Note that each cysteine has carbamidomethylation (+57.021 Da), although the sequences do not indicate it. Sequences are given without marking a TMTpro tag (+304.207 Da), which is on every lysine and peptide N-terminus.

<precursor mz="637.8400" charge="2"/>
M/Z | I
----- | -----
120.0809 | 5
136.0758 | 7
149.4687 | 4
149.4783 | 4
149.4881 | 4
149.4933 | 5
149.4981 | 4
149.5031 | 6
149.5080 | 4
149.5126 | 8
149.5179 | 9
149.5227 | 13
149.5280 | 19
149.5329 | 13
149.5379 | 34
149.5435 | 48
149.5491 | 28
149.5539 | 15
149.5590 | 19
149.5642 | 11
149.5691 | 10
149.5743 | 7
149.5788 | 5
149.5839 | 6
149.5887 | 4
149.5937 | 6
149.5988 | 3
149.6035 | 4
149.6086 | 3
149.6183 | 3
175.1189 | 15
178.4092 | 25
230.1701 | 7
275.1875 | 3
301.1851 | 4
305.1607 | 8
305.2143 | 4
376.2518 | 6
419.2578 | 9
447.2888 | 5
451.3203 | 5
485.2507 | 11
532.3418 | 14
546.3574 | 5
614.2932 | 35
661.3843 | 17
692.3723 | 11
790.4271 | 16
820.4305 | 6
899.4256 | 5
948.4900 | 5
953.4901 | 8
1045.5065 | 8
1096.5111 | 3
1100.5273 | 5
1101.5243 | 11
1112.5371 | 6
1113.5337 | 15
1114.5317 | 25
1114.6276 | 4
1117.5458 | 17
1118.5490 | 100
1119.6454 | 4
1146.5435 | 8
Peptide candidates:
1) AAVDEYFR, 99%
Modified residues: only the fixed ones
Molecular formula: C52[13C]7H88N12[15N]2O17
Theoretical neutral mass: 1273.6627 Da
Precursor mass error: +2.1 ppm
Bond coverage: 7 of 7
Species: Homo sapiens
Neutral mass: 1273.665 Da
Specificity: one end was not made by the enzyme
Fragment ions: 175.1189: y1 | 485.2507: y3 | 614.2932: y4 | 899.4256: y7 | 376.2518: b1 | 447.2888: b2 | 546.3574: b3 | 661.3843: b4 | 790.4271: b5 | 953.4901: b6 | 305.1607: y2-NH3 | 120.0809: Imm-F | 136.0758: Imm-Y | 305.2143: tag ion

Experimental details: Taxonomy: Homo sapiens. The digest was prepared with trypsin. The mass spectrometer used was Orbitrap Fusion Lumos, with HCD as the fragmentation method.